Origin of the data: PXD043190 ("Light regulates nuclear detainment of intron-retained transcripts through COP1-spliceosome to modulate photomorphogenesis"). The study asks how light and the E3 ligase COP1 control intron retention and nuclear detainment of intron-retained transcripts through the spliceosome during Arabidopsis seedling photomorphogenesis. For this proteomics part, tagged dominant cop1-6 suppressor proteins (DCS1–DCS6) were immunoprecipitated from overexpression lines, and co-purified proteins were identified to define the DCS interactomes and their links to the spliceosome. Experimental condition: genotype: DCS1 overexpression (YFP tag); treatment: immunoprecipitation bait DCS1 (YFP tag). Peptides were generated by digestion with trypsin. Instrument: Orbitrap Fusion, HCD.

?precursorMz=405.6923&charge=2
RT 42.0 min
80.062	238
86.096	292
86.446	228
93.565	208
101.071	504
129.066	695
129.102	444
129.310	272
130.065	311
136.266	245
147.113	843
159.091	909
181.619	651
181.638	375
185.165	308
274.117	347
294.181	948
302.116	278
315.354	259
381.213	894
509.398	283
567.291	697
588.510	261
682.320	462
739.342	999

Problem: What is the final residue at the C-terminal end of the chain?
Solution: It is lysine (K).

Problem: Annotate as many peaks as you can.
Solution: {"y6": 739.342, "y2": 294.181, "imm. W": 159.091, "y3": 381.213, "y1": 147.113, "y4": 567.291, "b2": 129.066, "a2": 101.071, "y5": 682.320, "y1-H2O": 129.102, "internal WS": 274.117}

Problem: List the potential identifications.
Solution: AGDWSFK
Chance of being right: 99%
Other contenders: none in contention

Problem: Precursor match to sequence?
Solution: Calculation gives m/z 405.6927, hence an error of -0.9 ppm.

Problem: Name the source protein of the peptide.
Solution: AT3g47831/T23J7 (Q94F43), residues 7 to 13.

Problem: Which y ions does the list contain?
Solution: y1, y2, y3, y4, y5 and y6.

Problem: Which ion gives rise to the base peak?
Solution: For m/z 739.342, the assignment is y6: the last 6 residues (GDWSFK), charge 1+.